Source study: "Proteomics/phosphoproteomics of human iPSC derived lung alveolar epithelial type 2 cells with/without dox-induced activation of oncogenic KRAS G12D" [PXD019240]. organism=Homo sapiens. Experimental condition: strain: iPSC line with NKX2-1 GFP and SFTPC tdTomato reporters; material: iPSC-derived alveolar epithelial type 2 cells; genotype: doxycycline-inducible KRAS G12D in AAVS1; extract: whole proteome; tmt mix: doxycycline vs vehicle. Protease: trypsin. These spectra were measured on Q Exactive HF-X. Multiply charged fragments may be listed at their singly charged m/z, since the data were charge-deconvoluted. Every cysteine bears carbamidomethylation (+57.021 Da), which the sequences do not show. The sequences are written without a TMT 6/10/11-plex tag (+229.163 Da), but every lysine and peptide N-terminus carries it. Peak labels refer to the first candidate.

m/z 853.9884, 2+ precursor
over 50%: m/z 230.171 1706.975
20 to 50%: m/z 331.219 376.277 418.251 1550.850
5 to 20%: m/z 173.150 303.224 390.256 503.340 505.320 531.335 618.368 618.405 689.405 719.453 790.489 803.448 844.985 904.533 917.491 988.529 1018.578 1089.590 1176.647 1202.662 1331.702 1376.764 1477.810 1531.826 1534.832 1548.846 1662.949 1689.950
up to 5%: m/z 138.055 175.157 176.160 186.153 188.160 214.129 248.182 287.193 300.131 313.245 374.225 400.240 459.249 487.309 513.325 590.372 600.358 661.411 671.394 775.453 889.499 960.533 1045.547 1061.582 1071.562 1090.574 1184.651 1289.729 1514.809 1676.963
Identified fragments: 376.28 is y1, 505.32 is y2, 618.41 is y3, 719.45 is y4, 790.49 is y5, 904.53 is y6, 1018.58 is y7, 1176.65 is y9, 1289.73 is y10, 1376.76 is y11, 331.22 is b1, 418.25 is b2, 531.34 is b3, 618.37 is b4, 689.41 is b5, 803.45 is b6, 917.49 is b7, 988.53 is b8, 1202.66 is b10, 1331.70 is b11, 487.31 is y2-H2O, 400.24 is b2-H2O, 513.33 is b3-H2O, 600.36 is b4-H2O, 671.39 is b5-H2O, 1071.56 is b9-H2O, 1184.65 is b10-H2O, 303.22 is a1, 390.26 is a2, 503.34 is a3, 590.37 is a4, 661.41 is a5, 775.45 is a6, 889.50 is a7, 960.53 is a8, 844.99 is parent-H2O^2, 1706.98 is parent, 300.13 is internal ANN, 230.17 is intact tag
Assignment: TSLSANNATLEK
Confidence in the match: confident
Modified residues: only the fixed ones
Calculated mass: 1705.9616 Da
Mass error: +0.4 ppm
Explained intensity: 79%
Protein: Hyaluronan mediated motility receptor (HMMR, O75330)
Precursor neutral mass: 1705.962 Da
Residues whose order the peaks leave open: none